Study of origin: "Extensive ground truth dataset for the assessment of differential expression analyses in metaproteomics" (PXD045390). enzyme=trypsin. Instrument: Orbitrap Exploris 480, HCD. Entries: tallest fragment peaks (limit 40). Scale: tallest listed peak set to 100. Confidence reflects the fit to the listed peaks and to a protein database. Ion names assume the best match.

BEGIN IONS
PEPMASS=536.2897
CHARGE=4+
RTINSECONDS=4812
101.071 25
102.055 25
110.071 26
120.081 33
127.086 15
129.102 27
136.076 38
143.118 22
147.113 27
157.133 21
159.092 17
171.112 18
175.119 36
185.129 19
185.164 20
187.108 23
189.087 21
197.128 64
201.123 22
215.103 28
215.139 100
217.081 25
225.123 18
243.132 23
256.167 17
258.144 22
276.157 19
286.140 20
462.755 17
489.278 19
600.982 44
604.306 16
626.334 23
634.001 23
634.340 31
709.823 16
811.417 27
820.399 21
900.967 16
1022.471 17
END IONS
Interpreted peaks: 175.119 y1 +R | 489.278 y4 +DAK | 626.334 y5 +H | 811.417 y7 +GQ | 462.755 y8²⁺ +I | 900.967 y15²⁺ | 600.982 y15³⁺ | 634.001 y16³⁺ +V | 243.132 b2 +EI | 225.123 b2-H2O | 102.055 a1 | 215.139 a2 | 143.118 internal IG-CO | 171.112 internal IG | 187.108 internal VS | 189.087 internal SE-CO | 217.081 internal SE | 101.071 imm Q | 110.071 imm H | 136.076 imm Y | 634.340 y16³⁺ M+1
Suggested sequence: EIVSELDRYIIGQHDAKR (prob. 0.90)
Chemical formula: C93H152N28O30 | Monoisotopic mass: 2141.1229 Da | Explained intensity: 58% | Bond coverage: 7 of 17 | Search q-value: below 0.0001 | Neutral mass: 2141.130 Da | Residues the ladder does not order: E1-I2, S4-I10, G12-Q13, D15-K17